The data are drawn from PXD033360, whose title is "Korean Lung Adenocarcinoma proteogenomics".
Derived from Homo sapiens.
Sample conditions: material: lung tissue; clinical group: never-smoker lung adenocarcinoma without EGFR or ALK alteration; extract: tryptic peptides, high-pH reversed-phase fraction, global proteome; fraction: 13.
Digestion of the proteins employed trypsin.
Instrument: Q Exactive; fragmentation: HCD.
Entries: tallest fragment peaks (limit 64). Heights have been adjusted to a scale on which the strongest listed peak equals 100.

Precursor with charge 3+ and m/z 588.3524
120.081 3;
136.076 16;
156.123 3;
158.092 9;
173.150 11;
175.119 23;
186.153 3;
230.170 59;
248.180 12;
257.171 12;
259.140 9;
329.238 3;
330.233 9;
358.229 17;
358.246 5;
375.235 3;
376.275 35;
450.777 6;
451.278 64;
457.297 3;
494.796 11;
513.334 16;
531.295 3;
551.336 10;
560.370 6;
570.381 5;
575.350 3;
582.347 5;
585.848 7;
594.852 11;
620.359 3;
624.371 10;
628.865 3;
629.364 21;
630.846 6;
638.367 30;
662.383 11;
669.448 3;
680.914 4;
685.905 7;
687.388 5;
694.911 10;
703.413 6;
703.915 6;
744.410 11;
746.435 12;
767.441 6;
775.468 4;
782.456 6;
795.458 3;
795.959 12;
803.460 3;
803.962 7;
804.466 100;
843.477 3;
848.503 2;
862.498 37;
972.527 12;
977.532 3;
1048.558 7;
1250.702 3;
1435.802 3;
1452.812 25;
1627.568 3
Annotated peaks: 158.09 = y1-NH3 | 175.12 = y1 | 230.17 = cleaved tag | 259.14 = y2-NH3 | 330.23 = a1 | 358.23 = b1 | 358.25 = b2(2+) | 375.24 = y3 | 451.28 = b4(2+) | 494.80 = b5(2+) | 551.34 = b6(2+) | 575.35 = y5 | 582.35 = prec-H2O(3+) | 585.85 = b7-H2O(2+) | 594.85 = b7(2+) | 629.36 = b8-H2O(2+) | 638.37 = b8(2+) | 662.38 = y6 | 685.91 = b9-H2O(2+) | 694.91 = b9(2+) | 703.41 = y11(2+) | 703.92 = y11(2+) iso1 | 775.47 = y7 | 862.50 = y8 | 977.53 = y9 | 1048.56 = y10
Best candidate: [+229.1629]-QK[+229.1629]ADSLSSLVTR (firm, 99%)
Modified residues: a TMT 6/10/11-plex tag on the N-terminus and a TMT 6/10/11-plex tag on K2
Elemental formula: C70[13C]8H137N19[15N]2O24
Precursor mass error: -0.0 ppm
Protein: Laminin subunit gamma-2 (LAMC2, Q13753)
Protein's organism: Homo sapiens
Precursor neutral mass: 1762.035 Da